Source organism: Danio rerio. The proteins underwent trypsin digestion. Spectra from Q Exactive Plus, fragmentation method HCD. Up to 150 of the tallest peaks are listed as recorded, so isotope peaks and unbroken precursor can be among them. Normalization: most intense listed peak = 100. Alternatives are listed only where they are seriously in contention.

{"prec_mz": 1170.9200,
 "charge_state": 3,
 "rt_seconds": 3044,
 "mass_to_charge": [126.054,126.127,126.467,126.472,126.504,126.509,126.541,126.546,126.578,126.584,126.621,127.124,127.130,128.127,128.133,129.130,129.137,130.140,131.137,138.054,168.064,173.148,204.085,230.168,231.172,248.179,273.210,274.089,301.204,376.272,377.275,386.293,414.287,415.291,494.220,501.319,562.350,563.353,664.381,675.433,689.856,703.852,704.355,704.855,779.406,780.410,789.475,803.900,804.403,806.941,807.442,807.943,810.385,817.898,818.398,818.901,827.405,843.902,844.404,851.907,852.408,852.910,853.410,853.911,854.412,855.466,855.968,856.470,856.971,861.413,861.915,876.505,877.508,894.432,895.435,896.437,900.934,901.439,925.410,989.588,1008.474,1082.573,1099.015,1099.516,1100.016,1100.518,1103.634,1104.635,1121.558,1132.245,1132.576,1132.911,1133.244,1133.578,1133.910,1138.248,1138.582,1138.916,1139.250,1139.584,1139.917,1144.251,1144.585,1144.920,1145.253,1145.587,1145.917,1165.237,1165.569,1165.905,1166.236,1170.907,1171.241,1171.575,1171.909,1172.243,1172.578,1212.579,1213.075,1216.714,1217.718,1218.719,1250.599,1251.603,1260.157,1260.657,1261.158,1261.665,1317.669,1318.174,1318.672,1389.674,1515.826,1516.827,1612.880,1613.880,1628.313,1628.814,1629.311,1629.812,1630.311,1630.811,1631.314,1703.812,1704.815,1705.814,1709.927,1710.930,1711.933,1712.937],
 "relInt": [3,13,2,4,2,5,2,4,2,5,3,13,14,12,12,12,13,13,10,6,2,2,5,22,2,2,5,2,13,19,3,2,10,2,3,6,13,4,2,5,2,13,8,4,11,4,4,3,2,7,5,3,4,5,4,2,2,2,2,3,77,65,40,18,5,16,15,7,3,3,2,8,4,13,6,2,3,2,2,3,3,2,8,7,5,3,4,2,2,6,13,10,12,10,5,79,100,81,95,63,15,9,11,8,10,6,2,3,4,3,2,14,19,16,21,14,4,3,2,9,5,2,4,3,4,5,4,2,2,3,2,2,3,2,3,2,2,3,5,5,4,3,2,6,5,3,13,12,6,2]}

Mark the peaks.
126.127 tag reporter, 127.124 tag reporter, 127.130 tag reporter, 128.127 tag reporter, 128.133 tag reporter, 129.130 tag reporter, 129.137 tag reporter, 130.140 tag reporter, 131.137 tag reporter, 230.168 cleaved tag, 231.172 cleaved tag+i, 273.210 a1, 301.204 b1, 376.272 y1, 377.275 y1+i, 386.293 a2, 414.287 b2, 415.291 b2+i, 494.220 int PPPSD, 501.319 b3, 562.350 y2, 563.353 y2+i, 664.381 b4, 675.433 y3, 703.852 b10^2, 704.355 b10^2+i, 704.855 b10^2+2i, 779.406 b5, 780.410 b5+i, 789.475 y4, 806.941 y12^2, 807.442 y12^2+i, 807.943 y12^2+2i, 817.898 b12^2, 818.398 b12^2+i, 818.901 b12^2+2i, 852.408 b13-H3PO4^2, 852.910 b13-H3PO4^2+i, 853.410 b13-H3PO4^2+2i, 853.911 b13-H3PO4^2+3i, 855.466 y13^2, 855.968 y13^2+i, 856.470 y13^2+2i, 856.971 y13^2+3i, 876.505 y5, 877.508 y5+i, 894.432 b6, 895.435 b6+i, 896.437 b6+2i, 900.934 b14-H3PO4^2, 901.439 b14-H3PO4^2+i, 989.588 y6, 1008.474 b7, 1099.015 b18-H3PO4^2, 1099.516 b18-H3PO4^2+i, 1100.016 b18-H3PO4^2+2i, 1100.518 b18-H3PO4^2+3i, 1103.634 y7, 1104.635 y7+i, 1121.558 b8, 1138.248 p-H3PO4^3, 1138.582 p-H3PO4^3+i, 1138.916 p-H3PO4^3+2i, 1139.250 p-H3PO4^3+3i, 1170.907 p^3, 1171.241 p^3+i, 1171.575 p^3+2i, 1171.909 p^3+3i, 1212.579 b20-H3PO4^2, 1213.075 b20-H3PO4^2+i, 1216.714 y8, 1217.718 y8+i, 1218.719 y8+2i, 1250.599 b9, 1251.603 b9+i, 1260.157 y20-H3PO4^2, 1260.657 y20-H3PO4^2+i, 1261.158 y20-H3PO4^2+2i, 1261.665 y20-H3PO4^2+3i, 1317.669 y21-H3PO4^2, 1318.174 y21-H3PO4^2+i, 1318.672 y21-H3PO4^2+2i, 1389.674 b10-NH3, 1515.826 y11, 1516.827 y11+i, 1612.880 y12, 1613.880 y12+i, 1703.812 b13-H3PO4, 1704.815 b13-H3PO4+i, 1705.814 b13-H3PO4+2i, 1709.927 y13, 1710.930 y13+i, 1711.933 y13+2i, 1712.937 y13+3i

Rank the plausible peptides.
[TMT6plex]-ALSYDDNLERPMS[Phospho]PPPSDINISNLWK[TMT6plex] - 99%